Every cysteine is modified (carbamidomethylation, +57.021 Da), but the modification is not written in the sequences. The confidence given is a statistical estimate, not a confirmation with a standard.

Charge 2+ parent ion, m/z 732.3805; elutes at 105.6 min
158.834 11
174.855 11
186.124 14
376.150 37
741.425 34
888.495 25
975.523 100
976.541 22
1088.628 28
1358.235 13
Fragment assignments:
b3 376.150
y6 741.425
y7 888.495
y8 975.523
Peptide call: DPYLSFPVQLER [fairly high]
Theoretical neutral mass: 1462.7456 Da
Intensity explained: 66%
Bonds covered: 4 of 11
Protein's organism: Ramazzottius varieornatus
Order not shown by the fragments: D1-Y3, P7-R12

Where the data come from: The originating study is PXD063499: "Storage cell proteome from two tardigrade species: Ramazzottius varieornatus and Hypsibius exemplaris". The study's record names Ramazzottius varieornatus and Hypsibius exemplaris. Recorded for this sample: material: storage cells; treatment: starved 48 h. The protein sample was treated with trypsin for digestion. Fragmentation was carried out by HCD, with Orbitrap Exploris 480 as the instrument.